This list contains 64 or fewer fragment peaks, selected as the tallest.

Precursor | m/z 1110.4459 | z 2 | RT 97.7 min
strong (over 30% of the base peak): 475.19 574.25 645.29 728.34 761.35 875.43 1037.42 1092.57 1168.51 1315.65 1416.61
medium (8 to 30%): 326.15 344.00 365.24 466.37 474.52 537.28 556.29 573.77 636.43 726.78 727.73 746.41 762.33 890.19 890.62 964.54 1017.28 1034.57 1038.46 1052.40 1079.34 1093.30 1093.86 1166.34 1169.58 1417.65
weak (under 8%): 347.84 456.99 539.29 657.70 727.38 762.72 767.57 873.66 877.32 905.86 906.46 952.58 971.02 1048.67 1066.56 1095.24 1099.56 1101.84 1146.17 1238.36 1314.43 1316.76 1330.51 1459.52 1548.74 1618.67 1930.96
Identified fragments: 761.35 y6 | 1037.42 y8 | 1168.51 y9 | 1315.65 y10 | 1416.61 y11 | 1618.67 y13 | 1017.28 y17^2 | 1052.40 b10 | 1330.51 b12 | 1459.52 b13 | 1166.34 b11-17 | 574.25 a6 | 645.29 a7 | 877.32 a9 | 762.33 y6 13C | 1038.46 y8 13C | 1169.58 y9 13C | 1316.76 y10 13C | 1417.65 y11 13C
Peptide: ADDNADAMTFMFENQTQDR
Match probability: 0.99
Calculated mass: 2218.8895 Da
Precursor mass error: -5.5 ppm
Matched intensity: 42%
Bond coverage: 8 of 18
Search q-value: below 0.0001
Source protein: DNA sliding clamp PCNA (AB1Y20_008271, A0AB34IW82)
Position in protein: 92-110
Neutral mass: 2218.877 Da
Order not fixed by the main ion series: A1-D2, D3-D6, A7-M8, N14-R19

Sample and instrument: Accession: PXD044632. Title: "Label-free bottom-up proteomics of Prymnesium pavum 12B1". Organism: Prymnesium parvum. Sample conditions: strain: 12B1; material: lyophilized cell pellet; extract: tryptic peptides (urea/SDS lysate). Proteins were proteolysed with trypsin. The spectra come from Orbitrap Fusion, and fragmentation was by CID. Fragment masses are of low resolution, good to about 0.5 m/z.